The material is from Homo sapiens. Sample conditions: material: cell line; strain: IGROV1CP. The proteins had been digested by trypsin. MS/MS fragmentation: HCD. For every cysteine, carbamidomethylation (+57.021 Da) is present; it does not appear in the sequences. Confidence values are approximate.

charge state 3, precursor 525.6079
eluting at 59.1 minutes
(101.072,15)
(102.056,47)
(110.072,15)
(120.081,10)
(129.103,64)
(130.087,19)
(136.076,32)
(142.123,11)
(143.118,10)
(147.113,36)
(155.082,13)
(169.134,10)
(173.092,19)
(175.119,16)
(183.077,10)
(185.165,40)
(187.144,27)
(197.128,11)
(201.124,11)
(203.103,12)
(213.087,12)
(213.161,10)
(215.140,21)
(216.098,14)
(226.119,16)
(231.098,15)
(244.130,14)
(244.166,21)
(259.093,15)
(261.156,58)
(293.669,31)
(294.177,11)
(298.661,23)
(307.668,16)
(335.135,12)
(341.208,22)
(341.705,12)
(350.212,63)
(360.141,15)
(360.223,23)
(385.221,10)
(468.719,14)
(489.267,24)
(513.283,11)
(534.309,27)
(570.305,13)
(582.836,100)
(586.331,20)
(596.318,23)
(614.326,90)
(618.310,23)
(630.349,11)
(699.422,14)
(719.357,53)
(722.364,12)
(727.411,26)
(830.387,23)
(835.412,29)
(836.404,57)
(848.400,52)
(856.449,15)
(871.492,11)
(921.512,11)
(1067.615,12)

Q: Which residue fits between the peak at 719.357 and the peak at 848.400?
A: Delta = 129.043; match: glutamate (E) (residue mass 129.043).

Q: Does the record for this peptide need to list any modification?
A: No, there is none to report.

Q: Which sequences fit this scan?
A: LDRQTIETEEVNK
Posterior probability: 0.99

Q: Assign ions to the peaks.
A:
* 101.072 = imm. Q
* 102.056 = imm. E
* 129.103 = y1-H2O
* 130.087 = y1-NH3
* 147.113 = y1
* 201.124 = a2
* 244.130 = y2-NH3
* 261.156 = y2
* 298.661 = b5-H2O^2
* 307.668 = b5^2
* 360.141 = int. ETE
* 360.223 = y3
* 385.221 = b3
* 489.267 = y4
* 513.283 = b4
* 586.331 = a5
* 596.318 = b5-H2O
* 614.326 = b5
* 618.310 = y5
* 719.357 = y6
* 722.364 = y12-H2O^2
* 727.411 = b6
* 830.387 = y7-H2O
* 848.400 = y7
* 856.449 = b7

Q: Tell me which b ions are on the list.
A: b3, b4, b5, b6 and b7.

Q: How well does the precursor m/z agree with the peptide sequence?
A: The error is +4.5 ppm relative to the theoretical m/z of 525.6055.